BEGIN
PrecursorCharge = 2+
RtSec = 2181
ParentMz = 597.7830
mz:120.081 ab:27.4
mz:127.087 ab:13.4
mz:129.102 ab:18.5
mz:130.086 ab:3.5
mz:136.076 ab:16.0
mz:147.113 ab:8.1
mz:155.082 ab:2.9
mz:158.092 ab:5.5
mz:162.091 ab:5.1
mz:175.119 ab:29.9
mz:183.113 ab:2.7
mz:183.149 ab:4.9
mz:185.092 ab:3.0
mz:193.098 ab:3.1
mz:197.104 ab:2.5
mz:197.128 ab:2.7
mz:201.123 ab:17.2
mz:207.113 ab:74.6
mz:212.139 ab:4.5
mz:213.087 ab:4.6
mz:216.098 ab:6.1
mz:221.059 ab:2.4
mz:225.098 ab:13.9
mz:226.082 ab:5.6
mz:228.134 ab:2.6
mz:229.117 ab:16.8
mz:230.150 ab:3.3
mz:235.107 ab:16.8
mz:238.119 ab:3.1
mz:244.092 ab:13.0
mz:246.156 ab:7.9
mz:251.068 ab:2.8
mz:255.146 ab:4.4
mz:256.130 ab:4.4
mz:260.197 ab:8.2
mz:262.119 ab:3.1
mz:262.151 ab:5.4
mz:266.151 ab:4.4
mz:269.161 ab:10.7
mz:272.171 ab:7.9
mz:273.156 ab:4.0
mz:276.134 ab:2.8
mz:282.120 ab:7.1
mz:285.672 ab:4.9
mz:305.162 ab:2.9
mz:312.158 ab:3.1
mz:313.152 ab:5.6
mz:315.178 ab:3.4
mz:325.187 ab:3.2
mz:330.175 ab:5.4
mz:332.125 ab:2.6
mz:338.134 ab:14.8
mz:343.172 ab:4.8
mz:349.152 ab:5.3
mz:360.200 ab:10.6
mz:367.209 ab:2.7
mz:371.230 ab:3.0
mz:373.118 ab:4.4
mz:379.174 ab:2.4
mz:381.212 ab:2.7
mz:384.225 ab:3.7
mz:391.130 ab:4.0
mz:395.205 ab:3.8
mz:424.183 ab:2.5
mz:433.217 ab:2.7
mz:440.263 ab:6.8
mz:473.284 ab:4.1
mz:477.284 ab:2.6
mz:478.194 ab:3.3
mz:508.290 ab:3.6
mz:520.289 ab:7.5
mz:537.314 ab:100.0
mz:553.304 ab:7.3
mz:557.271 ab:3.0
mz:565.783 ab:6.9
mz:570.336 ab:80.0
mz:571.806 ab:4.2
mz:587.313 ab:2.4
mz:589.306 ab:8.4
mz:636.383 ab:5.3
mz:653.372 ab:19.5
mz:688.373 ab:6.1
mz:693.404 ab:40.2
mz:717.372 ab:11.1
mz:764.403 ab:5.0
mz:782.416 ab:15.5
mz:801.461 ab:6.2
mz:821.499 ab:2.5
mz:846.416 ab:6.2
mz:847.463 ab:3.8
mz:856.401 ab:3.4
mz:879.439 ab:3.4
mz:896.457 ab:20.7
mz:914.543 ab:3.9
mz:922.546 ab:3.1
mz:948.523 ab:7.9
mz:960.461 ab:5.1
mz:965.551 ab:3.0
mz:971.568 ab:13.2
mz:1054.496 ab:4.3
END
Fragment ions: {"y1 +R": 175.119, "y2 +A": 246.156, "y3 +N": 360.200, "y4 +I": 473.284, "y5 +P": 570.336, "y5^2+": 285.672, "y6 +M[+15.9949]": 717.372, "y7 +E": 846.416, "y8 +N": 960.461, "b2 +SF": 235.107, "b3 +N": 349.152, "b4 +E": 478.194, "y1-NH3": 158.092, "y3-NH3": 343.172, "y5-NH3": 553.304, "y6-CH4SO": 653.372, "y7-CH4SO": 782.416, "y8-CH4SO": 896.457, "b3-NH3": 332.125, "a2": 207.113, "precursor-CH4SO^2+": 565.783, "PIN internal": 325.187, "NEM[+15.9949]-H2O internal": 373.118, "NEM[+15.9949] internal": 391.130, "immonium F": 120.081}
Possible peptides:
1. SFNEM[+15.9949]PINAR | 99%
Modified residues: oxidation on M5
Molecular formula: C50H79N15O17S
Calculated mass: 1193.5499 Da
Error: +1.3 ppm
Matched intensity: 41%
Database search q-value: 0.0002
Protein: Coatomer subunit gamma (PTSG_11077, F2US27)
Organism: Salpingoeca rosetta
Precursor neutral mass: 1193.551 Da
Order not fixed by the main ion series: S1-F2

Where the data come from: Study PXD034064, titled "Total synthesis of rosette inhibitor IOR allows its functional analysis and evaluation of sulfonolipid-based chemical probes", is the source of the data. Photoaffinity probe (7.5 µM) labelling with UV crosslinking, then click chemistry to biotin-TAMRA. Streptavidin enrichment with on-bead trypsin/Lys-C digestion, or in-gel digestion. Nano-LC on a 50 cm C18 column, DDA on Q Exactive Plus/HF. Digestion enzyme: trypsin.